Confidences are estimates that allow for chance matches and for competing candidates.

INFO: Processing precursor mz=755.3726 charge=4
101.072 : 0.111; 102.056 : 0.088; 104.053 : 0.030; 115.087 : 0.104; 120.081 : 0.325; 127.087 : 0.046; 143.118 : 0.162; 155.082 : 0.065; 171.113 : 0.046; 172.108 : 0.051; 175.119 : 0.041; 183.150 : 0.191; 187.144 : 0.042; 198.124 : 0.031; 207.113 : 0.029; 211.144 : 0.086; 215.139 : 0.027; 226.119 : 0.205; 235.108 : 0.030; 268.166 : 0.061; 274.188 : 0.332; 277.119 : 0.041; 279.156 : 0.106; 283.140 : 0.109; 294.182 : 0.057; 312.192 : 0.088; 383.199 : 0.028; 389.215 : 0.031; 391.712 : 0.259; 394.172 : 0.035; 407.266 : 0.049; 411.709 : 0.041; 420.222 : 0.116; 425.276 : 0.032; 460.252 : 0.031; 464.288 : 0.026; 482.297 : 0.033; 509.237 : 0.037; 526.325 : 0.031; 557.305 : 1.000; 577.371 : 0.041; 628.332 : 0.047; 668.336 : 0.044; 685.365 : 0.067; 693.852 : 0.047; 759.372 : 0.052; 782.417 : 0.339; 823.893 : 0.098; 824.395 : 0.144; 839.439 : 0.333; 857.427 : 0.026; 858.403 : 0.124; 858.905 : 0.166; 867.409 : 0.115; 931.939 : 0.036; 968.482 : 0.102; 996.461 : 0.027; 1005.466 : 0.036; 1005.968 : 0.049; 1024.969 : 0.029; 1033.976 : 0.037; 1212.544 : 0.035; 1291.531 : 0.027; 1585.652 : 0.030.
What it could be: {"GLPITITESDIREMMESFEGPQPADVR": 0.99}
Mods: none | Chemical formula: C129H208N34O45S2 | Mass error: +4.6 ppm | Share of listed intensity explained: 79% | Measured neutral mass: 3017.461 Da | Order not fixed by the main ion series: G1-L2, I4-T5, T7-D10, I11-F18
Peak labels:
101.072 : 0.111 [Q immonium]; 102.056 : 0.088 [E immonium]; 104.053 : 0.030 [M immonium]; 115.087 : 0.104 [unassigned]; 120.081 : 0.325 [F immonium]; 127.087 : 0.046 [int. GP-28]; 143.118 : 0.162 [a2]; 155.082 : 0.065 [int. GP]; 171.113 : 0.046 [b2]; 172.108 : 0.051 [unassigned]; 175.119 : 0.041 [y1]; 183.150 : 0.191 [int. LP-28]; 187.144 : 0.042 [int. IT-28]; 198.124 : 0.031 [int. PQ-28]; 207.113 : 0.029 [int. SF-28]; 211.144 : 0.086 [int. LP]; 215.139 : 0.027 [int. IT]; 226.119 : 0.205 [int. PQ]; 235.108 : 0.030 [int. SF]; 268.166 : 0.061 [b3]; 274.188 : 0.332 [y2]; 277.119 : 0.041 [int. FE]; 279.156 : 0.106 [y5^2]; 283.140 : 0.109 [int. GPQ]; 294.182 : 0.057 [int. PIT-18]; 312.192 : 0.088 [int. PIT]; 383.199 : 0.028 [y7-17^2]; 389.215 : 0.031 [y3]; 391.712 : 0.259 [y7^2]; 394.172 : 0.035 [unassigned]; 407.266 : 0.049 [unassigned]; 411.709 : 0.041 [y8-17^2]; 420.222 : 0.116 [y8^2]; 425.276 : 0.032 [int. LPIT]; 460.252 : 0.031 [y4]; 464.288 : 0.026 [b5-18]; 482.297 : 0.033 [b5]; 509.237 : 0.037 [int. PQPAD]; 526.325 : 0.031 [int. PITIT]; 557.305 : 1.000 [y5]; 577.371 : 0.041 [b6-18]; 628.332 : 0.047 [unassigned]; 668.336 : 0.044 [y6-17]; 685.365 : 0.067 [y6]; 693.852 : 0.047 [unassigned]; 759.372 : 0.052 [unassigned]; 782.417 : 0.339 [y7]; 823.893 : 0.098 [unassigned]; 824.395 : 0.144 [unassigned]; 839.439 : 0.333 [y8]; 857.427 : 0.026 [unassigned]; 858.403 : 0.124 [unassigned]; 858.905 : 0.166 [unassigned]; 867.409 : 0.115 [unassigned]; 931.939 : 0.036 [unassigned]; 968.482 : 0.102 [y9]; 996.461 : 0.027 [y17^2]; 1005.466 : 0.036 [unassigned]; 1005.968 : 0.049 [unassigned]; 1024.969 : 0.029 [unassigned]; 1033.976 : 0.037 [unassigned]; 1212.544 : 0.035 [y21^2]; 1291.531 : 0.027 [unassigned]; 1585.652 : 0.030 [unassigned].

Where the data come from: This one is from Homo sapiens. Sample conditions: strain: U2OS; material: cells; method: Q Exactive HF; fraction: F5. Digestion was done with trypsin. Fragmentation was done with HCD.